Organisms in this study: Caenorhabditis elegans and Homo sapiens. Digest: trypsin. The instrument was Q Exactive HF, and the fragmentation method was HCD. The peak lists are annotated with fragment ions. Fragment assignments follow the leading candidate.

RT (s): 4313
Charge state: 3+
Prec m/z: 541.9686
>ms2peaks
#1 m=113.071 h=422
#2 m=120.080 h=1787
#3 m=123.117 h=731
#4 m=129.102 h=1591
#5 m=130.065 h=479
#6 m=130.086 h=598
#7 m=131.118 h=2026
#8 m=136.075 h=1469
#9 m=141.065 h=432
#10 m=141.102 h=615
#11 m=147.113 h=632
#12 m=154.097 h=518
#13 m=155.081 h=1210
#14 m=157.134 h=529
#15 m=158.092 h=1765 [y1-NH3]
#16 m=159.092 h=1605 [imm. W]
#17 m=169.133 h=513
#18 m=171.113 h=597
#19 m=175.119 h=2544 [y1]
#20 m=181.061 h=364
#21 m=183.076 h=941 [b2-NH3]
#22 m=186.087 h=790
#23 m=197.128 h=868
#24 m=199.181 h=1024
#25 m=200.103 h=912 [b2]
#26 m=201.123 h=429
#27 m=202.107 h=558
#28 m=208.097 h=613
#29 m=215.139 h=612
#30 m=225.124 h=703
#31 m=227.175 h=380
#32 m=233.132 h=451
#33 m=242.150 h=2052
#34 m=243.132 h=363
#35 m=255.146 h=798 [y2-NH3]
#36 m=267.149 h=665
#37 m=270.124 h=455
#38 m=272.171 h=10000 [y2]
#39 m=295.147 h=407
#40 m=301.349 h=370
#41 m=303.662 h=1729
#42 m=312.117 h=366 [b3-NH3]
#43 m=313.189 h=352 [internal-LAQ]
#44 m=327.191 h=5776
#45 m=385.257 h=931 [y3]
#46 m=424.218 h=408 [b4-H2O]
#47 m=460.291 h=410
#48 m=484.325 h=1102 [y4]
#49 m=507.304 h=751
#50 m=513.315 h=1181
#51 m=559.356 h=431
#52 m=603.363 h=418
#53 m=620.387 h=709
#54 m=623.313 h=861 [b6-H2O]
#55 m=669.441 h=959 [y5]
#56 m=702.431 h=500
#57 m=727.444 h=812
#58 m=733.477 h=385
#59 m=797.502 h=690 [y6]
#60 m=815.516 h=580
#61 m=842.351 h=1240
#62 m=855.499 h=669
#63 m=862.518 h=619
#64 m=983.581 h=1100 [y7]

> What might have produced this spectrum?
QAELAQWQK[Carbamidomethyl]VLPR (0.90)

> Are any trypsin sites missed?
No missed cleavages.